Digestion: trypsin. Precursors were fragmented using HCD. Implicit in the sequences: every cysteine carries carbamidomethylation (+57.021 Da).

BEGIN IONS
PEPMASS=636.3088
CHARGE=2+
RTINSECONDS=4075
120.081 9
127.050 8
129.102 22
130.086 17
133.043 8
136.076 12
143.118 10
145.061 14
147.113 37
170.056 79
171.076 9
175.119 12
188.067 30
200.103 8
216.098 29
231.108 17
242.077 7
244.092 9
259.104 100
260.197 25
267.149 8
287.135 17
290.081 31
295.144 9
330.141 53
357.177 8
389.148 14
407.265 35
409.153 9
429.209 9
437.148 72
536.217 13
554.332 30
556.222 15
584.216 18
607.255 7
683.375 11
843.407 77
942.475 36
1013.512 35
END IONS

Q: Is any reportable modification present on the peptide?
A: Yes, as follows: carbamylation on the N-terminus.

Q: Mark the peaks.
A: 147.11 (y1 +K), 260.20 (y2 +L), 407.27 (y3 +F), 554.33 (y4 +F), 683.38 (y5 +E), 843.41 (y6 +C), 942.48 (y7 +V), 1013.51 (y8 +A), 188.07 (b2 +(carb)-SG), 259.10 (b3 +A), 330.14 (b4 +A), 429.21 (b5 +V), 129.10 (y1-H2O), 130.09 (y1-NH3), 170.06 (b2-H2O), 231.11 (a3), 200.10 (GAA internal), 267.15 (FF-CO internal), 290.08 (CE internal), 295.14 (FF internal), 389.15 (VCE internal), 437.15 (CEF internal), 536.22 (VCEF internal), 584.22 (CEFF internal), 120.08 (immonium F), 133.04 (immonium C(cam))

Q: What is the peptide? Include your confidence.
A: (carb)-SGAAVCEFFLK
Chance of being right: 99%

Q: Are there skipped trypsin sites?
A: Zero missed sites.

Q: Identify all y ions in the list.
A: y1, y2, y3, y4, y5, y6, y7 and y8.

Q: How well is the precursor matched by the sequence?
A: By calculation the m/z is 636.3081, which means an error of +1.1 ppm.